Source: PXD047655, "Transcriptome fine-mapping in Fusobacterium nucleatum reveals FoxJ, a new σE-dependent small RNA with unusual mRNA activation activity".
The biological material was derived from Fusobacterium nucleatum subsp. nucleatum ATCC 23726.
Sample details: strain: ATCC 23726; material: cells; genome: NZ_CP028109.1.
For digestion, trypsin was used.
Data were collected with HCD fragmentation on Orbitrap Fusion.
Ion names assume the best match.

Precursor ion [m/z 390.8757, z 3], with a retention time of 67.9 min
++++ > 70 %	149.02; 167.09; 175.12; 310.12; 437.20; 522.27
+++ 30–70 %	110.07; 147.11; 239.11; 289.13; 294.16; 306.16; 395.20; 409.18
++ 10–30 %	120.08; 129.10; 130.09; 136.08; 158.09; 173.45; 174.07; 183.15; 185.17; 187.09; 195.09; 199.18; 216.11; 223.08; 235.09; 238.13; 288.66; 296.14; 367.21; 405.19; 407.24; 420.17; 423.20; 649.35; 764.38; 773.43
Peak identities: imm(H) (110.07) | y1-NH3 (158.09) | y1 (175.12) | a2 (185.17) | y2-NH3 (289.13) | y2 (306.16) | b3 (407.24) | int VH[Carbamidomethyl]D (409.18) | y3-NH3 (420.17) | int H[Carbamidomethyl]DL (423.20) | y3 (437.20) | b4 (522.27) | y5 (649.35) | y6 (764.38)
Leading candidate: LVH[Carbamidomethyl]DLVMMR (0.50); [Carbamidomethyl]-LVHDLVMMR (0.25)
Too few site-determining ions to place the modification firmly.
Measured neutral mass: 1169.605 Da